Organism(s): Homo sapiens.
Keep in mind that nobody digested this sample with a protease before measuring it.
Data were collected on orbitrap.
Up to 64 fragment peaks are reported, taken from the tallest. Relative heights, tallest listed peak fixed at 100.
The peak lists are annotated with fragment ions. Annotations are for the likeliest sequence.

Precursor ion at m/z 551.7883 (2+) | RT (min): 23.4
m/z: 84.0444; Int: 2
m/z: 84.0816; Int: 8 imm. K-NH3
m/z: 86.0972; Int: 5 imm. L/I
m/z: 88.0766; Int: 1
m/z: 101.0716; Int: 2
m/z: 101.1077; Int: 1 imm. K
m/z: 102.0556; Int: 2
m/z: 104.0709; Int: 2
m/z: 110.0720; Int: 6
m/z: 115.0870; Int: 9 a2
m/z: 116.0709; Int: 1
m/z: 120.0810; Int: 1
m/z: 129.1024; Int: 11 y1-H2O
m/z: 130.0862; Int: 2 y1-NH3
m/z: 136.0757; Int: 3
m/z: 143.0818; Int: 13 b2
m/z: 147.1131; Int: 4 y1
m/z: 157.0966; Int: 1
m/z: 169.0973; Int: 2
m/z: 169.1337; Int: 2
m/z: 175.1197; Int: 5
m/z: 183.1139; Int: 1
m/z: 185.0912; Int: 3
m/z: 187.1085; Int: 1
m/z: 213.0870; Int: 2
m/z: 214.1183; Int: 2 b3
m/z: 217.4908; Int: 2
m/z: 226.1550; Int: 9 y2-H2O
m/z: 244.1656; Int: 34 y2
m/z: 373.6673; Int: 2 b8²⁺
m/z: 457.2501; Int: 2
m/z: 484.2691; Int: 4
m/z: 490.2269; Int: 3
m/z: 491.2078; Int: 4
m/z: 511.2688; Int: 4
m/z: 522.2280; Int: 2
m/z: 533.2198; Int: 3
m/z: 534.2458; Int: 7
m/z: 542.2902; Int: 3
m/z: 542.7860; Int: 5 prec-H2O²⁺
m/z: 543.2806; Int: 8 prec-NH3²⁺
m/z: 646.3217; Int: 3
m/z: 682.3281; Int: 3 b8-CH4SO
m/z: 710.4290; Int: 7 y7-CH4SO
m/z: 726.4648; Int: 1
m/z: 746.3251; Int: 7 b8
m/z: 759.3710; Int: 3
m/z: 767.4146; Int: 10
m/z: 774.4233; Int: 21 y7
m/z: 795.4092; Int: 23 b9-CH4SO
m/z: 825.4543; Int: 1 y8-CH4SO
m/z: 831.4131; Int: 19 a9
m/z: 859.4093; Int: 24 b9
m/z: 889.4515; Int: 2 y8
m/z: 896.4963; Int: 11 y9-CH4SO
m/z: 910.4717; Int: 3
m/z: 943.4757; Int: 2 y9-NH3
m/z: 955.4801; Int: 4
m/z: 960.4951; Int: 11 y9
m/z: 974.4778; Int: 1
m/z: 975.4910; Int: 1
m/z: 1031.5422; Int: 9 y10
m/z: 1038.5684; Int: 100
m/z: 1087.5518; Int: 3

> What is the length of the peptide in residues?
It has 11 residues.

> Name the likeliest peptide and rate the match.
AAADGRGM[Oxidation]LPK [0.99]